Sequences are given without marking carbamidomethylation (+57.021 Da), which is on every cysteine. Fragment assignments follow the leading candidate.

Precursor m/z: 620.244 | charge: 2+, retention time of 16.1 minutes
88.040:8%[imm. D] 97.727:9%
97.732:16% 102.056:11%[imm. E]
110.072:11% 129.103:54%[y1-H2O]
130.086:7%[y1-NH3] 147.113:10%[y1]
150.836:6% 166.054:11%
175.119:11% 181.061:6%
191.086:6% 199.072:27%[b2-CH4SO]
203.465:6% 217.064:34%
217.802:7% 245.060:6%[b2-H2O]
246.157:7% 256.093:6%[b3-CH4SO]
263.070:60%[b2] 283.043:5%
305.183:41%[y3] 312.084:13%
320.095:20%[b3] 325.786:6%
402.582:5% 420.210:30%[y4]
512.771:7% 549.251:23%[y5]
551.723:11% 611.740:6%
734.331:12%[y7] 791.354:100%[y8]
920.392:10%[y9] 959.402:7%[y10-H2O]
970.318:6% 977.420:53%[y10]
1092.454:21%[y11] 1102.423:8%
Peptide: M(ox)DGEGNAEDGTK [0.99]
Modified residues: oxidation on M1
Calculated monoisotopic mass: 1238.4721 Da
Backbone bonds with an ion: 9 of 11
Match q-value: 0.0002
From protein: Sodium channel regulatory subunit beta-2 (Scn2b, Q56A07)
Position in protein: 204-215
Species: Mus musculus
Observed mass: 1238.473 Da

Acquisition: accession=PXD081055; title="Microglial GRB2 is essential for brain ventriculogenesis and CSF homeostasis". Sampled organism(s): Mus musculus. Whole brain lysed in RIPA, reduced, alkylated, chloroform/methanol precipitated, LysC/trypsin digested, C18 desalted; nanoLC (nanoACQUITY C18, 180 min gradient) on Q Exactive Plus, data-dependent top-20 HCD, label-free quantification. Proteolysis was carried out with trypsin. Data were collected with HCD fragmentation on Q Exactive Plus.